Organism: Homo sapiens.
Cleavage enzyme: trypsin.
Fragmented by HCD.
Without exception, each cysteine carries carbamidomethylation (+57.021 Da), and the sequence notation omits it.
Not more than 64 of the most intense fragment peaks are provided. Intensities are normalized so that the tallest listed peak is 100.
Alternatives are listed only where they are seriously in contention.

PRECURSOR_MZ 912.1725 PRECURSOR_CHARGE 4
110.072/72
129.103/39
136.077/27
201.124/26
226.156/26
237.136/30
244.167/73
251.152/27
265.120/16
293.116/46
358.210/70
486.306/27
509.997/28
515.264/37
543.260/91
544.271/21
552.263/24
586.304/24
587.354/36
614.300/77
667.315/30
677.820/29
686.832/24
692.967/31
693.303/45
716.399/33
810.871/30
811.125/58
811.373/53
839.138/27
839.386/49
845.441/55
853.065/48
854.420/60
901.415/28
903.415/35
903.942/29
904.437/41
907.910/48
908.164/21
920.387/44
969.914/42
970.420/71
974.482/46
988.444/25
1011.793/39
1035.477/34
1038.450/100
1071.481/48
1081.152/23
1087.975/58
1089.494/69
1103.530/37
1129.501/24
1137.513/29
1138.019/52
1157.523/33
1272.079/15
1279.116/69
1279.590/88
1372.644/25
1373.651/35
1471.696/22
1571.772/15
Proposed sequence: YELHAGTESTPSVVVHVCESETEEEEETKNPK as its M+1 isotope - very likely
Formula: C153H238N40O61S; Intensity explained: 52%; Protein: Calcipressin-3 (RCAN3, Q9UKA8); Location: 184-215; Neutral mass: 3644.661 Da (M+1 peak); Order taken from the database: Y1-E2, L3-H4, G6-E8, P11-V13, V15-H16, V17-E21, T22-E23, P31-K32
Assigned peaks:
110.072/72 "immonium H"
129.103/39 "y1-H2O"
136.077/27 "immonium Y"
201.124/26 "?"
226.156/26 "y2-H2O"
237.136/30 "internal VH"
244.167/73 "y2"
251.152/27 "internal LH"
265.120/16 "a2"
293.116/46 "b2"
358.210/70 "y3"
486.306/27 "y4"
509.997/28 "?"
515.264/37 "a4"
543.260/91 "b4"
544.271/21 "?"
552.263/24 "y9(2+)"
586.304/24 "a5"
587.354/36 "y5"
614.300/77 "b5"
667.315/30 "y11(2+)"
677.820/29 "b13-H2O(2+)"
686.832/24 "b13(2+)"
692.967/31 "?"
693.303/45 "?"
716.399/33 "y6"
810.871/30 "?"
811.125/58 "?"
811.373/53 "?"
839.138/27 "?"
839.386/49 "?"
845.441/55 "y7"
853.065/48 "?"
854.420/60 "b16(2+)"
901.415/28 "b8"
903.415/35 "?"
903.942/29 "?"
904.437/41 "?"
907.910/48 "?"
908.164/21 "?"
920.387/44 "?"
969.914/42 "?"
970.420/71 "b9-H2O"
974.482/46 "y8"
988.444/25 "b9"
1011.793/39 "?"
1035.477/34 "?"
1038.450/100 "?"
1071.481/48 "b10-H2O"
1081.152/23 "?"
1087.975/58 "?"
1089.494/69 "b10"
1103.530/37 "y9"
1129.501/24 "?"
1137.513/29 "?"
1138.019/52 "?"
1157.523/33 "?"
1272.079/15 "?"
1279.116/69 "?"
1279.590/88 "?"
1372.644/25 "b13"
1373.651/35 "b13 isotope"
1471.696/22 "b14"
1571.772/15 "?"